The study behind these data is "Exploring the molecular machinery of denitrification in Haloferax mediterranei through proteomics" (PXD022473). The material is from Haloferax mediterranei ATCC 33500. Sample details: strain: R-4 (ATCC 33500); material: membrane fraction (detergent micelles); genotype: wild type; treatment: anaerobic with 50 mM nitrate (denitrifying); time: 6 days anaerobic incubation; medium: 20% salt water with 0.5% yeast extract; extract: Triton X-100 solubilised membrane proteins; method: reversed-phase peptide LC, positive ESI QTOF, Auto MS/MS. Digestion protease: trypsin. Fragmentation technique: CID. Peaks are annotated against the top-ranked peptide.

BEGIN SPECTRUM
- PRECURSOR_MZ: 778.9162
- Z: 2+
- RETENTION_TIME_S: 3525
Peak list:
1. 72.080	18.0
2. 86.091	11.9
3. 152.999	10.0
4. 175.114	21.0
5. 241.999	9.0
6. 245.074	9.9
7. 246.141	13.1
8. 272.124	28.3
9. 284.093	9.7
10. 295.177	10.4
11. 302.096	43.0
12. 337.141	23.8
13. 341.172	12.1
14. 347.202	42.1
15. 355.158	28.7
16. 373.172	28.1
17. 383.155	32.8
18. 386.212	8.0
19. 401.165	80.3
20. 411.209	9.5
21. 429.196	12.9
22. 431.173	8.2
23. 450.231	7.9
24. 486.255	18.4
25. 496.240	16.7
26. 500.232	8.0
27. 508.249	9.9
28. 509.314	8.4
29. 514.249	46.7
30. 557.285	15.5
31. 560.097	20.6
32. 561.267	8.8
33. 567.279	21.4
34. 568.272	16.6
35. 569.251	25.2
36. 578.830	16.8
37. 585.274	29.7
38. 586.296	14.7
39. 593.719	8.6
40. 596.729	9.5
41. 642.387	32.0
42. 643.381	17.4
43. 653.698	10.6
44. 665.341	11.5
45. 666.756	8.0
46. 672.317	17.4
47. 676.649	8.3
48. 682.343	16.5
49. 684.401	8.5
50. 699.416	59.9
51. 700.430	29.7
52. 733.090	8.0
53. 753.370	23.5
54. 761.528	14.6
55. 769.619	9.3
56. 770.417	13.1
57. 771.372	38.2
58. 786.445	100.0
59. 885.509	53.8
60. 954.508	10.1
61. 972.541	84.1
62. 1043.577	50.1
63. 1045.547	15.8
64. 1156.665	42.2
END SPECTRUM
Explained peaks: y1 +R (175.114), y3 +TA (347.202), y6 +PVV (642.387), y7 +G (699.416), y8 +S (786.445), y9 +V (885.509), y10 +S (972.541), y11 +A (1043.577), y12 +I (1156.665), y12++ (578.830), b2 +ED (245.074), b3 +G (302.096), b4 +V (401.165), b5 +I (514.249), b6 +A (585.274), b7 +S (672.317), b8 +V (771.372), b4-H2O (383.155), b5-H2O (496.240), b6-H2O (567.279), b8-H2O (753.370), a4 (373.172), a5 (486.255), a6 (557.285), internal DGV (272.124), Imm-V (72.080)
Top candidate: EDGVIASVSGPVVTAR
Certainty: 0.99
Next best: none
Modified residues: none; Error: -1.8 ppm; Backbone bonds with an ion: 11 of 15; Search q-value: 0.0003; From protein: A-type ATP synthase subunit A (atpA, I3R1D1); Position in protein: 11-26; Order taken from the database: E1-D2, P11-V13, T14-A15